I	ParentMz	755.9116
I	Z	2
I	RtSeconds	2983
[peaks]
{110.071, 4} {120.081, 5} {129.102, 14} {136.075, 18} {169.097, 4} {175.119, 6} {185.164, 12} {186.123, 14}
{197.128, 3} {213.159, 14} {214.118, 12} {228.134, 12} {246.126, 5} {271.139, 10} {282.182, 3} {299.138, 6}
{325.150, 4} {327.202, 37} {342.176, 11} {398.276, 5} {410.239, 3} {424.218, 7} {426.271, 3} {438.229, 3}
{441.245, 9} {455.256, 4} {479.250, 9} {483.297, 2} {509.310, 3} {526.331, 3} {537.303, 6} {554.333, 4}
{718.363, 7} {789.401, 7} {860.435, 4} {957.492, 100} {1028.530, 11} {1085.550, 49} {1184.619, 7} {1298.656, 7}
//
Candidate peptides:
#1 VINVGAPAAGMNAAVR - confident
Mods: none | Formula: C64H111N21O19S | Calculated monoisotopic mass: 1509.8086 Da | Mass error: +0.0 ppm | Explained intensity: 80% | Neutral mass: 1509.809 Da | Stretches of unproven order: V1-I2, G10-V15
Fragment annotation:
169.097 → int AP
175.119 → y1
185.164 → a2
186.123 → int NV-CO
213.159 → b2
214.118 → int NV
228.134 → int IN
271.139 → int NVG
327.202 → b3
342.176 → int NVGA
398.276 → a4
426.271 → b4
479.250 → y10²⁺
483.297 → b5
526.331 → a6
537.303 → b6-NH3
554.333 → b6
718.363 → y7
789.401 → y8
860.435 → y9
957.492 → y10
1028.530 → y11
1085.550 → y12
1184.619 → y13
1298.656 → y14

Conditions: The sample is from Homo sapiens. Sample details: material: ejaculated spermatozoa. Spectra were acquired by HCD fragmentation.